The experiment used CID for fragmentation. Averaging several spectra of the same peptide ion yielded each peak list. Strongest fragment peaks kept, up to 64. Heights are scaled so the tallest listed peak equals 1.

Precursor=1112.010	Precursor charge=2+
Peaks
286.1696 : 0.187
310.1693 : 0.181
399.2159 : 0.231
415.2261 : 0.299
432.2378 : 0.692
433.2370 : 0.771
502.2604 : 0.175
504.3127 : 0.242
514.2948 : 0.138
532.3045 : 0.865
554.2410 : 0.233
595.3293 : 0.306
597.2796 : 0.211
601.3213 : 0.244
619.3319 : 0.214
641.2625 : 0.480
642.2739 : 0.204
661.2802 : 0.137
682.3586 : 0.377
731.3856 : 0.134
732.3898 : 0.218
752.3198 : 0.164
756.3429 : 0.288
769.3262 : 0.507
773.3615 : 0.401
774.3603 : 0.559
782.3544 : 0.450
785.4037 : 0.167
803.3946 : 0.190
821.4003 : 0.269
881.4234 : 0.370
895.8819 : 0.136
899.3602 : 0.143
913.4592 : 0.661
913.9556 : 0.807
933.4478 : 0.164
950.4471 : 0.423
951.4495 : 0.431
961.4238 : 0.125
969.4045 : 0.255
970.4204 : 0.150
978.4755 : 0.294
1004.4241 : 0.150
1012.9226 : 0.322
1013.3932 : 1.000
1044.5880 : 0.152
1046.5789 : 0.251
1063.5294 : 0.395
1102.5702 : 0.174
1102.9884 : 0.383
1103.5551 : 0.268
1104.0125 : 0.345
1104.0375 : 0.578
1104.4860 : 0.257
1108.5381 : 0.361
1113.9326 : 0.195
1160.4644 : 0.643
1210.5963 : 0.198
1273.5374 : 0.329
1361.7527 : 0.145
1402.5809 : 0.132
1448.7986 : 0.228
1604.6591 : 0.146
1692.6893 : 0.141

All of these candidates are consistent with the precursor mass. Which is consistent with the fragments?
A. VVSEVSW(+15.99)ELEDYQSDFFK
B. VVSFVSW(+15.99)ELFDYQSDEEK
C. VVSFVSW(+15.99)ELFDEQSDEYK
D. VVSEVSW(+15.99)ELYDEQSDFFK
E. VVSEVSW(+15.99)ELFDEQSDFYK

C fits best. Ion types: b and y; matched: 7 for A, 16 for B, 20 for C, 7 for D and 8 for E.

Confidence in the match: 0.99
Marked peaks: 286.1696: b3, 310.1693: y2, 415.2261: b4-H2O, 433.2370: b4, 504.3127: a5, 514.2948: b5-H2O, 532.3045: b5, 554.2410: y4, 601.3213: b6-H2O, 619.3319: b6, 641.2625: y5, 642.2739: y5 M+1, 769.3262: y6, 803.3946: b7-H2O, 821.4003: b7, 895.8819: y14(2+), 950.4471: b8, 951.4495: b8 M+1, 969.4045: y15(2+), 1004.4241: y16-NH3(2+), 1012.9226: y16(2+), 1013.3932: y8, 1063.5294: b9, 1102.9884: precursor-H2O(2+), 1160.4644: y9, 1210.5963: b10, 1273.5374: y10, 1402.5809: y11, 1604.6591: y12